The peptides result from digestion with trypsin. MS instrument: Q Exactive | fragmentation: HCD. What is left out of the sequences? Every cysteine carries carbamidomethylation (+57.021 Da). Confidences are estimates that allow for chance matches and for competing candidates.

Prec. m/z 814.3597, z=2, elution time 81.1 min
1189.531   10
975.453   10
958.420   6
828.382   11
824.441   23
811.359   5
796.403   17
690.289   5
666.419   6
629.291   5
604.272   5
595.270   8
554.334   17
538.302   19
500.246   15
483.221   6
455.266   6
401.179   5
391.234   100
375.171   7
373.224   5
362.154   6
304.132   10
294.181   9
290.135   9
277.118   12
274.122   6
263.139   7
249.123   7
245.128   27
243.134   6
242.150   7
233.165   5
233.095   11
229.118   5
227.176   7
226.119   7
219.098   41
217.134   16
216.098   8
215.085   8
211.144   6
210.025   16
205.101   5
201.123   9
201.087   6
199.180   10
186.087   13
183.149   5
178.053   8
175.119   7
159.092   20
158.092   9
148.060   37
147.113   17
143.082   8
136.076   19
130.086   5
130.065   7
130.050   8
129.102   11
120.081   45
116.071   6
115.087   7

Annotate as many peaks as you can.
immonium F 120.081, y2 219.098, y1 148.060, b5 500.246, b2 186.087, b8 828.382, internal TMA 304.132, b11-H2O 1189.531, b9 975.453, a2 158.092, y3 290.135, y1-H2O 130.050, internal TMAA 375.171, b9-NH3 958.420, y2-H2O 201.087, b5-NH3 483.221, internal MAA 274.122, b8-NH3 811.359, b4 401.179, b6 629.291

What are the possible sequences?
1) NATNVEQAFMTMAAE: 99%

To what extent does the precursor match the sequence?
The deviation from the calculated m/z of 814.3582 is +1.9 ppm.